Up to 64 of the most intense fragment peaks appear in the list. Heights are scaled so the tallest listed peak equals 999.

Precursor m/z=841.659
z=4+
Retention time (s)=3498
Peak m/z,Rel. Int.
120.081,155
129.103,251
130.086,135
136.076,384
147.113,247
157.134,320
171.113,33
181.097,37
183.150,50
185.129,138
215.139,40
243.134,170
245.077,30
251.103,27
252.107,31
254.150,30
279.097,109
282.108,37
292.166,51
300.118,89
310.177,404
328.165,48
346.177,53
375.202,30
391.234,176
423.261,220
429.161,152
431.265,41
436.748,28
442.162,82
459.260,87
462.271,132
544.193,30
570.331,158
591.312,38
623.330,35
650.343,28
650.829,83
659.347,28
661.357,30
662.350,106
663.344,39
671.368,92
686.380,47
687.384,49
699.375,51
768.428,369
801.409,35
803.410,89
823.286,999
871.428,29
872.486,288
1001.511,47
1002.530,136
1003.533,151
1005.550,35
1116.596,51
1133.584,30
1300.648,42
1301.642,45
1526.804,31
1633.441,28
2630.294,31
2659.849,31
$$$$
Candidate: IEVEQALAHPYLEQYYDPSDEPIAEAPFK at M+1 [90%]
Formula: C155H224N34O50
Calculated mass: 3361.6031 Da
Share of listed intensity explained: 38%
Cleavages seen: 8 of 28
Species: Homo sapiens
Observed mass: 3362.607 Da (M+1 peak)
Matched peaks: 120.081 F immonium, 129.103 y1-H2O, 130.086 y1-NH3, 136.076 Y immonium, 147.113 y1, 215.139 a2, 243.134 b2, 282.108 internal DPS-H2O, 300.118 internal DPS, 391.234 y3, 429.161 internal PSDE, 436.748 y8++, 442.162 internal YYD, 462.271 y4, 591.312 y5, 650.829 y12++, 662.350 y6, 872.486 y8, 1300.648 y12, 1301.642 y12 isotope

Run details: Derived from Homo sapiens. Digest: trypsin. The experiment used HCD for fragmentation.